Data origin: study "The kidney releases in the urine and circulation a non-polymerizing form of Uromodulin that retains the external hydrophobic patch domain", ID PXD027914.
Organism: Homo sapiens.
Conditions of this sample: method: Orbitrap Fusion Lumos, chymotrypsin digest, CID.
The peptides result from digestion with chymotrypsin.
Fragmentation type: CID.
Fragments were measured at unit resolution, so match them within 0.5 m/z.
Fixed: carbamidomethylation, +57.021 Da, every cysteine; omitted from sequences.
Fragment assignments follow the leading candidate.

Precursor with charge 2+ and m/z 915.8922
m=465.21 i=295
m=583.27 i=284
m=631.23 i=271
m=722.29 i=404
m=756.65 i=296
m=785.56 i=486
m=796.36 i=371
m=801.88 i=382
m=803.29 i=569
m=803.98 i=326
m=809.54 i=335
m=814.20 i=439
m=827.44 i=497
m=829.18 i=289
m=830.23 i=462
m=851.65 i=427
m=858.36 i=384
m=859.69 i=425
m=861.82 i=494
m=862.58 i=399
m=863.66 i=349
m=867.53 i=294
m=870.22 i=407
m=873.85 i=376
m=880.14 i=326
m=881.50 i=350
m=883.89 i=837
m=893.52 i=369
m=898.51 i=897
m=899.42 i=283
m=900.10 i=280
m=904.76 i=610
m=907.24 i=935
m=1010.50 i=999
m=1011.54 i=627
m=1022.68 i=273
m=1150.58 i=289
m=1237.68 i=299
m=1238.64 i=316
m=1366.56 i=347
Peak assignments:
ion	m/z
y3	465.21
b8	722.29
y14 2+	756.65
y15 2+	785.56
precursor-H2O 2+	907.24
y8	1010.50
y8 isotope	1011.54
y11	1237.68
b14	1366.56
Putative IDs:
* TCGSSTGAVTSGHYPYW, 90%
Modifications: only the fixed ones
Monoisotopic mass: 1829.7679 Da
Share of listed intensity explained: 27%
Cleavages seen: 6 of 16
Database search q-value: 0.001
Protein match: Immunoglobulin lambda variable 7-46 (IGLV7-46, A0A075B6I9)
Protein positions: 40-56
Measured neutral mass: 1829.770 Da
Residues the ladder does not order: T1-C2, S4-T6, G7-A8, T10-Y14, P15-W17